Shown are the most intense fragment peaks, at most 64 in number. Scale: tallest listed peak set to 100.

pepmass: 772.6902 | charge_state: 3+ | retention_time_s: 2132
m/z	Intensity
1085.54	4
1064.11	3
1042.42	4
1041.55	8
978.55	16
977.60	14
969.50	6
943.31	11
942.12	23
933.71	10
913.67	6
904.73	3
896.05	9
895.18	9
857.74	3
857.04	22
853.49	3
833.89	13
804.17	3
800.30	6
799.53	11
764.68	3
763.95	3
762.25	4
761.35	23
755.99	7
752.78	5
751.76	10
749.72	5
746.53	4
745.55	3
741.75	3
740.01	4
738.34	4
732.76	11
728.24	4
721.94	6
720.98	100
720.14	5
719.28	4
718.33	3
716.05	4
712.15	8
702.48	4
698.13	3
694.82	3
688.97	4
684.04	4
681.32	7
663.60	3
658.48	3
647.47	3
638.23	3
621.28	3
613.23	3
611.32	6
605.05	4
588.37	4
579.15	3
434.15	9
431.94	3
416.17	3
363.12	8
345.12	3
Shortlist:
1. M[+15.9949]SQAGNNGTPQFMSTHPAPGNR, fairly confident
Chemical formula: C94H146N32O33S2
Theoretical neutral mass: 2315.0171 Da
Mass error: +13.6 ppm
Matched intensity: 18%
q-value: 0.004
Neutral mass: 2315.049 Da
Ion assignments: 611.32: y6, 799.53: y15^2, 942.12: y18^2 +GNN, 977.60: y19^2 +A, 1041.55: y20^2 +Q, 363.12: b3 +M[+15.9949]SQ, 434.15: b4 +A, 719.28: b7 +GNN, 853.49: b16^2, 345.12: b3-H2O

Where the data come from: Recorded for this sample: organism: Azotobacter chroococcum; strain: NCIMB 8003; material: cells. Digest: trypsin. The instrument was Orbitrap Fusion, and the fragmentation method was CID. Fragment masses are of low resolution, good to about 0.5 m/z.